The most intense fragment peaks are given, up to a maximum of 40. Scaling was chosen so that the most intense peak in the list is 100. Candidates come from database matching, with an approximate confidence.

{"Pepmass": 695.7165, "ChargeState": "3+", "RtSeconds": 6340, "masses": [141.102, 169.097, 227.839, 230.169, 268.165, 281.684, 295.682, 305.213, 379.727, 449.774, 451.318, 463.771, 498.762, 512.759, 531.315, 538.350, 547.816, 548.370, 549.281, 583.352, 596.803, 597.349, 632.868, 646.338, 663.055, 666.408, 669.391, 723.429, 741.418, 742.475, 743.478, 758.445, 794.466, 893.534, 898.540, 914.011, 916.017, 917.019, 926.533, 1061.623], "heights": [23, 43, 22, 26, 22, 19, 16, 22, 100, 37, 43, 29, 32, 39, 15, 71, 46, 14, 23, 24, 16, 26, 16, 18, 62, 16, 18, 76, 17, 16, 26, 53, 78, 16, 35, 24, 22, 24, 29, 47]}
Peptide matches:
* [+304.2071]-REVS[+79.9663]PAPAVAGQSK[+304.2071], probability 99%
Modified residues: a TMTpro tag on the N-terminus, phosphorylation on S4 and a TMTpro tag on K14
Formula: C75[13C]14H152N21[15N]4O29P
Theoretical neutral mass: 2084.1276 Da
Explained intensity: 71%
Bonds covered: 8 of 13
Protein: Signal-induced proliferation-associated 1-like protein 3 (SIPA1L3, O60292)
Residues: 1361-1374
Order not fixed by the main ion series: R1-E2, V3-A6, P7-A8
Peak labels: b4-H3PO4++ = 379.727; y5 = 794.466; y4 = 723.429; y2 = 538.350; prec-H3PO4+++ = 663.055; b4-H3PO4 = 758.445; y8 = 1061.623; b8-H3PO4++ = 547.816; int PA = 169.097; y1 = 451.318; b6++ = 512.759; b6-H3PO4 = 926.533; b6-H3PO4++ = 463.771; b9-H3PO4++ = 597.349; int PA-CO = 141.102; int PAV = 268.165; whole tag = 305.213; b9++ = 646.338; b2++ = 295.682; y6 = 893.534; b10-H3PO4++ = 632.868; y3 = 666.408; b8++ = 596.803; y8++ = 531.315

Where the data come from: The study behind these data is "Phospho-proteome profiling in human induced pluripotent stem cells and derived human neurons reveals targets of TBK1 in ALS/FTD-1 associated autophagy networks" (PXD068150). Sample organism: Homo sapiens. Experimental condition: method: TMTpro 18-plex, Orbitrap HCD MS2. Proteins were proteolysed with trypsin. Fragmented by HCD.